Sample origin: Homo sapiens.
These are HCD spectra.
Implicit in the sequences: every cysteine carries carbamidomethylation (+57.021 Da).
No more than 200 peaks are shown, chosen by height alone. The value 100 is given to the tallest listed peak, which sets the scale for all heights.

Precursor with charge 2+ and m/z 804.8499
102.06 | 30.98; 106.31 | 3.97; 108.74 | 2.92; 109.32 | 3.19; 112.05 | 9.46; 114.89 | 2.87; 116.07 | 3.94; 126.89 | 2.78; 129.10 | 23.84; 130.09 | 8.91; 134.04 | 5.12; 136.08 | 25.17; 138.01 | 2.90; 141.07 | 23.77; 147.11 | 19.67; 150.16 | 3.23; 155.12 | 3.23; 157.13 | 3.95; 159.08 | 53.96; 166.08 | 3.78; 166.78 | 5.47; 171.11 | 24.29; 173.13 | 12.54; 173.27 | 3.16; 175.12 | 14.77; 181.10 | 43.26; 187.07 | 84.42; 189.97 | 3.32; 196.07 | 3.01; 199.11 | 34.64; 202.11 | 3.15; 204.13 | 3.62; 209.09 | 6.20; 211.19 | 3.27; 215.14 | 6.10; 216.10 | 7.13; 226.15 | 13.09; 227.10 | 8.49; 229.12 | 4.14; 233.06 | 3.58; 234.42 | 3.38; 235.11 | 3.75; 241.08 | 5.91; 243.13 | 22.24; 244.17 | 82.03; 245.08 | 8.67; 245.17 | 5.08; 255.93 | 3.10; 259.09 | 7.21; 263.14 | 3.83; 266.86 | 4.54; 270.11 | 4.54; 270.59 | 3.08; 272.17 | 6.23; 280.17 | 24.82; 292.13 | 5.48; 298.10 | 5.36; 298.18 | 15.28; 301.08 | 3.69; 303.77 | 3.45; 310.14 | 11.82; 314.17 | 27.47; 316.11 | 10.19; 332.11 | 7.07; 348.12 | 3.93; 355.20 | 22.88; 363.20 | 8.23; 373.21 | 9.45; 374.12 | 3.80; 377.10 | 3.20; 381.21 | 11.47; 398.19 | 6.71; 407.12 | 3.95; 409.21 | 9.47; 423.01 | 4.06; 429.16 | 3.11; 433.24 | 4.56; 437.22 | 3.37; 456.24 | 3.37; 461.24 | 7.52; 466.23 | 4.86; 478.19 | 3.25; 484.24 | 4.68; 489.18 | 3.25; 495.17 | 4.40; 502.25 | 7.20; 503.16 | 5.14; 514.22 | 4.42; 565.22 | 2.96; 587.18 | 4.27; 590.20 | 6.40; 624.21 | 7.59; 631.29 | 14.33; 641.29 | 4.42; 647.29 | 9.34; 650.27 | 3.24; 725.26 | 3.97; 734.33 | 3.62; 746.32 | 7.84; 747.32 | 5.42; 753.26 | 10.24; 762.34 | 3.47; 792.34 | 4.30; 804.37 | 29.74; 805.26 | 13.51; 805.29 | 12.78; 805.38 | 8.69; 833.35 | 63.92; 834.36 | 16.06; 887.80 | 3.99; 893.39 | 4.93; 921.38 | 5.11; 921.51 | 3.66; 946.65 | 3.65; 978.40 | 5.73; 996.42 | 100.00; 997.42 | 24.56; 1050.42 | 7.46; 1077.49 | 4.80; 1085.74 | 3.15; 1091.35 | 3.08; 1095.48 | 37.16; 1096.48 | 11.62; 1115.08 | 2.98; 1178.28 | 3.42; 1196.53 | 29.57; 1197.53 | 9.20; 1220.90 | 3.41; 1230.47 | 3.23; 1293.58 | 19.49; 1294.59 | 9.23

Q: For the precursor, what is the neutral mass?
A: Evaluating 2 × (m/z − 1.00728) gives 1607.685 Da.

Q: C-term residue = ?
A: It is lysine (K).

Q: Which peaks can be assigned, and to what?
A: [(996.42, "y8"), (187.07, "b2"), (244.17, "y2"), (833.35, "y7"), (159.08, "a2"), (181.10, "internal PT-H2O"), (1095.48, "y9"), (199.11, "internal PT"), (102.06, "immonium E"), (1196.53, "y10"), (136.08, "immonium Y"), (280.17, "internal PTV-H2O"), (997.42, "y8 13C"), (171.11, "internal PT-CO"), (129.10, "y1-H2O"), (355.20, "y3-H2O"), (147.11, "y1"), (1293.58, "y11"), (834.36, "y7 13C"), (298.18, "internal PTV"), (631.29, "y5"), (226.15, "y2-H2O"), (1096.48, "y9 13C"), (316.11, "b3"), (373.21, "y3"), (647.29, "y11++"), (1294.59, "y11 13C"), (1197.53, "y10 13C"), (130.09, "y1-NH3"), (245.08, "internal DE"), (227.10, "internal EP"), (746.32, "y6"), (461.24, "internal PTVY"), (259.09, "internal EE"), (502.25, "y4"), (332.11, "internal SDE"), (209.09, "internal EP-H2O"), (241.08, "internal EE-H2O"), (978.40, "b9"), (747.32, "y6 13C"), (298.10, "b3-H2O"), (503.16, "internal DEEE"), (245.17, "y2 13C"), (484.24, "y4-H2O"), (514.22, "b5"), (495.17, "internal YSDE"), (263.14, "internal VY"), (374.12, "internal DEE")]

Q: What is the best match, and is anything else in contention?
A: GEEPTVYSDEEEPK (confidence 99%)

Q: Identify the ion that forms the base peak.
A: For m/z 996.42, the assignment is y8: the last 8 residues (YSDEEEPK), charge 1+.

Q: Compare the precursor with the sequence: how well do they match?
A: The calculated value is m/z 804.8492, and the resulting error is +0.9 ppm.

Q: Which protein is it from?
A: Membrane-associated progesterone receptor component 1 (PGRMC1, O00264), residues 174 to 187.

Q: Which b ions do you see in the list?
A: b2, b3, b5 and b9.